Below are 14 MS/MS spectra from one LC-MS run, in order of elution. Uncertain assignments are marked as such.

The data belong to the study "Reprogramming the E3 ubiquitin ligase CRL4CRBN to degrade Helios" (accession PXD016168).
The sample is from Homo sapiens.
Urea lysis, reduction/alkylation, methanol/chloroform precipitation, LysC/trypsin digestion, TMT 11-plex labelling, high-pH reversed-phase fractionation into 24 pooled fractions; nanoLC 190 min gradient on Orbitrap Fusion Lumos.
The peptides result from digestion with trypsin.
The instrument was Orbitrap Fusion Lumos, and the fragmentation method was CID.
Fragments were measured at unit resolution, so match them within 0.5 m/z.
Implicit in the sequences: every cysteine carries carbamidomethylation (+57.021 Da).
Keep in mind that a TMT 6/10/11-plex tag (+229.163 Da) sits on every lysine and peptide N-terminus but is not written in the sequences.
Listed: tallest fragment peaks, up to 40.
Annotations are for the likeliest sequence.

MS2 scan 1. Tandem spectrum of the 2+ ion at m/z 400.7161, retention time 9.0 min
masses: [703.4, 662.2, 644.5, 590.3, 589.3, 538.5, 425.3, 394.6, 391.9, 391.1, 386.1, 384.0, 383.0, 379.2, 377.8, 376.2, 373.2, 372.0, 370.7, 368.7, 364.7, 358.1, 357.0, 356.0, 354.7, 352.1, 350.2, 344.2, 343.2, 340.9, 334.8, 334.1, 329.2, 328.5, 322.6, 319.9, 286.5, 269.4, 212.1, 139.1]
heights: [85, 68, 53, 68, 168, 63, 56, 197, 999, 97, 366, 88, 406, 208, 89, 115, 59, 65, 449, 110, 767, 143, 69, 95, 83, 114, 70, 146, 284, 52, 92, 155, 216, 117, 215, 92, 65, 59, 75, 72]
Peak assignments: no ion series assigned
Candidates, best first: no peptide assigned

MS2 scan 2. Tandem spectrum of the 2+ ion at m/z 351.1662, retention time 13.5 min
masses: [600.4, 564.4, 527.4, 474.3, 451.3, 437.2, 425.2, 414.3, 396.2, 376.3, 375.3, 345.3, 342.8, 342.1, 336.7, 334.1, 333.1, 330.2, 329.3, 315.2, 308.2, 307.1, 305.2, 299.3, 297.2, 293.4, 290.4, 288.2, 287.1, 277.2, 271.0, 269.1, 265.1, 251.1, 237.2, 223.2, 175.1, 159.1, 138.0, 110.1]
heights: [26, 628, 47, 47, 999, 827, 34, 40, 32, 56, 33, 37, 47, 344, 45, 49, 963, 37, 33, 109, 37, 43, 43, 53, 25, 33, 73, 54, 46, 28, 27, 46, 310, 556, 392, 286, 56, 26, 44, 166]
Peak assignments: no ion series assigned
Candidates, best first: unknown

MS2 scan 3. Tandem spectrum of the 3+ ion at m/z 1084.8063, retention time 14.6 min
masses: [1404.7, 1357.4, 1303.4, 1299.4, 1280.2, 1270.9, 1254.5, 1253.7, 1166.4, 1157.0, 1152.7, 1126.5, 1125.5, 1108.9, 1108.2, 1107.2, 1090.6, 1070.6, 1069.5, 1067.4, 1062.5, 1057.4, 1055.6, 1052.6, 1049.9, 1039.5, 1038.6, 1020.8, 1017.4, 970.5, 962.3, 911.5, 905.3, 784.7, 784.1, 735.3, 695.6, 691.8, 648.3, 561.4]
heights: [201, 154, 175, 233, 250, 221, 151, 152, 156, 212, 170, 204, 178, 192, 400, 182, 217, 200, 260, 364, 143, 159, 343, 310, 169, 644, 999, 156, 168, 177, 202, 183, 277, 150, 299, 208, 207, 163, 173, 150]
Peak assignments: no ion series assigned
Candidates, best first: unassigned

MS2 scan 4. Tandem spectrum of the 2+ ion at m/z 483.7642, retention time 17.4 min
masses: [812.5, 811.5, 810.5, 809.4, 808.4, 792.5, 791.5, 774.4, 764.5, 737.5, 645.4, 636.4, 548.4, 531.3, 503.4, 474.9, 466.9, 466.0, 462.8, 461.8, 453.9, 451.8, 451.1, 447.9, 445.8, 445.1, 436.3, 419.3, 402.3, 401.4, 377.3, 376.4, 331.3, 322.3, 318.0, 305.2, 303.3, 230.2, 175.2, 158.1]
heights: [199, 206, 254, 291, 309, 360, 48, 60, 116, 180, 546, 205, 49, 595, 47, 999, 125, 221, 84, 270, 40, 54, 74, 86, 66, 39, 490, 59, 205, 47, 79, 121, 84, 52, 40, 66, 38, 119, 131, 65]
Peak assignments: no ion series assigned
Candidates, best first: unidentified

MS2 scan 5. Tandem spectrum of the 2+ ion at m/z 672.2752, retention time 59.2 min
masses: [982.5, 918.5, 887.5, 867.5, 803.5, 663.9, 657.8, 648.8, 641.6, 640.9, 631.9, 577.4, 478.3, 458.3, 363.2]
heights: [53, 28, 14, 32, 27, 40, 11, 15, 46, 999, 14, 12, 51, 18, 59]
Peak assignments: no ion series assigned
Candidates, best first: none found

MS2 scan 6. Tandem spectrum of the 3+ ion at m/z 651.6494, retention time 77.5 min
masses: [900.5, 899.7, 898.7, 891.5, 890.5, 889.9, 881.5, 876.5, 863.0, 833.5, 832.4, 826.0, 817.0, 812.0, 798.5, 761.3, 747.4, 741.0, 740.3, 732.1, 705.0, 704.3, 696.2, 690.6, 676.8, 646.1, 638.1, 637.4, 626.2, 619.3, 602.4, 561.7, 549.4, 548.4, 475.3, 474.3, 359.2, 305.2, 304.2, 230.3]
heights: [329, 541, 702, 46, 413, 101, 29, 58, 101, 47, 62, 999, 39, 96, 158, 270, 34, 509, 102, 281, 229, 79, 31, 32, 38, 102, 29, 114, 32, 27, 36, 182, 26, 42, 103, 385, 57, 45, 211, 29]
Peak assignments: no ion series assigned
Candidates, best first: no confident match

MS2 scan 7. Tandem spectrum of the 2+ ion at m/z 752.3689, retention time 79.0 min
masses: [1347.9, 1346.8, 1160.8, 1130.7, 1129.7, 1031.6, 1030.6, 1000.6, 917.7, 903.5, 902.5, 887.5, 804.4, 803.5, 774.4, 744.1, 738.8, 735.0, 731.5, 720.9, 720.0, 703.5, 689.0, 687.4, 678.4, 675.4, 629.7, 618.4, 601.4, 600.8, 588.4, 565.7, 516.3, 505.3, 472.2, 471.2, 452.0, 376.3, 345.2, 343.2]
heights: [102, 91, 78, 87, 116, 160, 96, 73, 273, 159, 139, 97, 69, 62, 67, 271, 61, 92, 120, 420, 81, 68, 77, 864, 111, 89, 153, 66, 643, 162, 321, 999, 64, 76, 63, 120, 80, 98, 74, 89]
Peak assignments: no ion series assigned
Candidates, best first: unidentified

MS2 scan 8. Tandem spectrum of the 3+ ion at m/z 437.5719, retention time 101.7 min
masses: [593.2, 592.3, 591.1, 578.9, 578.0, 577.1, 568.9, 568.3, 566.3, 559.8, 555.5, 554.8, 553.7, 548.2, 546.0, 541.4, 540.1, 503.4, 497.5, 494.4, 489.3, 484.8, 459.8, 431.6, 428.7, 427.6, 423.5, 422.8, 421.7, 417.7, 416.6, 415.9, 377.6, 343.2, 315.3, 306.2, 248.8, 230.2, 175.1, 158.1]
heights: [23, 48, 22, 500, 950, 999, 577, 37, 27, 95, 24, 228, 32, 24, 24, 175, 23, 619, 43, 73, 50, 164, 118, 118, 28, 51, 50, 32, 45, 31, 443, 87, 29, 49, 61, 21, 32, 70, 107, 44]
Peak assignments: no ion series assigned
Candidates, best first: no reliable match

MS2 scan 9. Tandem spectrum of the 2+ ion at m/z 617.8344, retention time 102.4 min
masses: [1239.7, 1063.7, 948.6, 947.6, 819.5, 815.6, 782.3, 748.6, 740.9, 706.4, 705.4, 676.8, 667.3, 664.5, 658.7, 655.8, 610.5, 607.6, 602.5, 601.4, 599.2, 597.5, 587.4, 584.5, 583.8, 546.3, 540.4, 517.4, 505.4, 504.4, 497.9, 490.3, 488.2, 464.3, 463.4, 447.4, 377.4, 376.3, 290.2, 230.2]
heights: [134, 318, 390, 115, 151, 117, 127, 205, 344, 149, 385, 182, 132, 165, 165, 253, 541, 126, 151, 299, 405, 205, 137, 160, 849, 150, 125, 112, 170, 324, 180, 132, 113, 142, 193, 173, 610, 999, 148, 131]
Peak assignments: no ion series assigned
Candidates, best first: none found

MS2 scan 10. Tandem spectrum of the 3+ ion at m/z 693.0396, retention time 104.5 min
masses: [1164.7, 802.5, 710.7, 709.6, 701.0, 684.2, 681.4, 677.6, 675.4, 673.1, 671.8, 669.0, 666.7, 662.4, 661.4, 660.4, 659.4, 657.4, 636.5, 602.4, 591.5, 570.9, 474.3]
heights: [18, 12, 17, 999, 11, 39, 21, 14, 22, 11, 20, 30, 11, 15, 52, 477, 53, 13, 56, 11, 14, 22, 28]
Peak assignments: no ion series assigned
Candidates, best first: unassigned

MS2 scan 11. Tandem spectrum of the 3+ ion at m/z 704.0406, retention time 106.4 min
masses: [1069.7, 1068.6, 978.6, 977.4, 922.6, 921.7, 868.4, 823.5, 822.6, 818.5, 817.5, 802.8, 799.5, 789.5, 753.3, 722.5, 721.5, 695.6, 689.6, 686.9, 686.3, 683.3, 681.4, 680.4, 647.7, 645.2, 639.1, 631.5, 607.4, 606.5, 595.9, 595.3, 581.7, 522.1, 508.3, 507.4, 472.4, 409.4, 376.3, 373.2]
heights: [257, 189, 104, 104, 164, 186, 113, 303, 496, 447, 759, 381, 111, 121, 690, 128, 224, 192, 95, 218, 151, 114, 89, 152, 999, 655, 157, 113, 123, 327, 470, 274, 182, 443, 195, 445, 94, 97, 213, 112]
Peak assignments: no ion series assigned
Candidates, best first: none found

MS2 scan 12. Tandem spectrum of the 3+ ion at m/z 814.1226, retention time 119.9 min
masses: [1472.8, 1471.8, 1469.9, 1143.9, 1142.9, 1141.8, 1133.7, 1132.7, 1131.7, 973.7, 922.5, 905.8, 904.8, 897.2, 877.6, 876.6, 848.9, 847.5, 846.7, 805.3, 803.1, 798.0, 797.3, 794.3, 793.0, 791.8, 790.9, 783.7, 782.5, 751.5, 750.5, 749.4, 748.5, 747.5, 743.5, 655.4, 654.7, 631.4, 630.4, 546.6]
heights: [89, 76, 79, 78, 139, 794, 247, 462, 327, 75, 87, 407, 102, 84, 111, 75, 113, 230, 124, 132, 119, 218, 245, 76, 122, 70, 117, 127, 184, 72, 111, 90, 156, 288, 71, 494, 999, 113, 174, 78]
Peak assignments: no ion series assigned
Candidates, best first: no reliable match

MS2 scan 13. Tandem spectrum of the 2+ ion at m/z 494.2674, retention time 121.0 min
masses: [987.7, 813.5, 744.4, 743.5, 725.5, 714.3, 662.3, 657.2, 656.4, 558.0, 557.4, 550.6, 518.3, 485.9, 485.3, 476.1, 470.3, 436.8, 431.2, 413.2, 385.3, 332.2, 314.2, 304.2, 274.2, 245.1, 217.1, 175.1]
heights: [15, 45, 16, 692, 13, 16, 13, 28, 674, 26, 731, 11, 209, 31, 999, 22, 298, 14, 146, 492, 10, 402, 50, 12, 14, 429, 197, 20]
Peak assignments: no ion series assigned
Candidates, best first: none found

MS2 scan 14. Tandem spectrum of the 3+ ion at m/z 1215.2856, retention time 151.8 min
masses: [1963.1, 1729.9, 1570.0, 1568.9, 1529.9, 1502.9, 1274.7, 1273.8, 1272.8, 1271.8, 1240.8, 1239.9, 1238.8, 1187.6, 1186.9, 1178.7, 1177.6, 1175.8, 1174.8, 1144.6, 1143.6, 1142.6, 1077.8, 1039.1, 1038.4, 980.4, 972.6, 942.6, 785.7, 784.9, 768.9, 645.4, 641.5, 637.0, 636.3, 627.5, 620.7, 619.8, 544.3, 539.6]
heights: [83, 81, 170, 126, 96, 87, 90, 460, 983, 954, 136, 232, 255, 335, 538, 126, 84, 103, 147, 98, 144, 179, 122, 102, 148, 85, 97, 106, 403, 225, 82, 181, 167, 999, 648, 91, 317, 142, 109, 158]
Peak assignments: no ion series assigned
Candidates, best first: unassigned